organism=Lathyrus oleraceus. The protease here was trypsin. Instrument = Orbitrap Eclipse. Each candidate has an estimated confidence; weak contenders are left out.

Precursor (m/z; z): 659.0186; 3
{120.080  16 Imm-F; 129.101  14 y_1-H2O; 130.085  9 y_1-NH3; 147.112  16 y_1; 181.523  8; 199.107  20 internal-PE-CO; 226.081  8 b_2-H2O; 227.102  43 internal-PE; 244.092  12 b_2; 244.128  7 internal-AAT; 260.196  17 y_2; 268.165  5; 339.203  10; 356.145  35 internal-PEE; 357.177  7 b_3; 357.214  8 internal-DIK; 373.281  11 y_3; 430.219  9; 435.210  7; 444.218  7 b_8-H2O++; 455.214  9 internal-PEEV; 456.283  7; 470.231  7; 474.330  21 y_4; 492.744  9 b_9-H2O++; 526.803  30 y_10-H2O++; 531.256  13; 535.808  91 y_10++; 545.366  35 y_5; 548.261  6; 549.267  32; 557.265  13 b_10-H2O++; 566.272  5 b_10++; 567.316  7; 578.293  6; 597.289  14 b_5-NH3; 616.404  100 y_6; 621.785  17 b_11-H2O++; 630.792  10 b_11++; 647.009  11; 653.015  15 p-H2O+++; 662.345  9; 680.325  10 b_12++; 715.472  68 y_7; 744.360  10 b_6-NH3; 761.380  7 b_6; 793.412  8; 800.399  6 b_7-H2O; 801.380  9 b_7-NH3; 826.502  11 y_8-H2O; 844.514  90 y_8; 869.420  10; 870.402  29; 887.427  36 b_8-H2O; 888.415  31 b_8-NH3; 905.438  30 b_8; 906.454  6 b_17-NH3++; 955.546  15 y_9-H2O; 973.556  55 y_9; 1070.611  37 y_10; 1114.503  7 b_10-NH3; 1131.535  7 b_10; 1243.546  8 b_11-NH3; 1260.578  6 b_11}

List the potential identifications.
- QDIKEFGSPEEVAATLIK, 99%

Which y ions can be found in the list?
y1, y2, y3, y4, y5, y6, y7, y8, y9 and y10.

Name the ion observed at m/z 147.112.
m/z 147.112 is identified as y_1, representing the last residue (K), charge 1+.

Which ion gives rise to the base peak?
The ion at m/z 616.404 is y_6, corresponding to the last 6 residues (AATLIK), charge 1+.

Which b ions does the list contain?
b2, b3, b6, b8, b10, b11 and b12.